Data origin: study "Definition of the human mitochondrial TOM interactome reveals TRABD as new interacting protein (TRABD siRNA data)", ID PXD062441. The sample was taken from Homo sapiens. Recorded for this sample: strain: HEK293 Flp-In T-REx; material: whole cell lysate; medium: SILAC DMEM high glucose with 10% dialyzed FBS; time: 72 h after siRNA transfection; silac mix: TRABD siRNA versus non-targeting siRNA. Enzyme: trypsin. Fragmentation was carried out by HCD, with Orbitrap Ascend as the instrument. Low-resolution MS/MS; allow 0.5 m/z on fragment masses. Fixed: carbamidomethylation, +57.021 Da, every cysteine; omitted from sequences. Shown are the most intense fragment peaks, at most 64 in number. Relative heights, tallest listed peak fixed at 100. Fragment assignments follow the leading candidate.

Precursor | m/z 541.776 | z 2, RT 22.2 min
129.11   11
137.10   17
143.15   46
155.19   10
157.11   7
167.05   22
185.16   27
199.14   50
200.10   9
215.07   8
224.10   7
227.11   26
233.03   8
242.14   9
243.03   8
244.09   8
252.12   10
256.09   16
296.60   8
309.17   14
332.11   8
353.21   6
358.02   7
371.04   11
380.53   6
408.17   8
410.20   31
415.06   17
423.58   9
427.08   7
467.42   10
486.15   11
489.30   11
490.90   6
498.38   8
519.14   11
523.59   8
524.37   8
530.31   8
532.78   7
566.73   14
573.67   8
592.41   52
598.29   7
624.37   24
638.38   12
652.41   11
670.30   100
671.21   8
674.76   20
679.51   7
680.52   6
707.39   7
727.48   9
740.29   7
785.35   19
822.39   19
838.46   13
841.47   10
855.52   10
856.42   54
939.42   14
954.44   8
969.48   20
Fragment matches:
y1-18	137.10
y1	155.19
a2	199.14
b2	227.11
y2	256.09
y3-18	353.21
y3	371.04
y4	486.15
precursor-18^2	532.78
y6	670.30
y6 iso1	671.21
y7	785.35
y8	856.42
y9	969.48
Possible identities:
1. ILADPSDDTK[+8.0142] | near certain, 99%
Modifications: a heavy SILAC label on K10
Monoisotopic mass: 1081.5383 Da
Cleavages seen: 8 of 9
Neutral mass: 1081.537 Da
Stretches of unproven order: P5-S6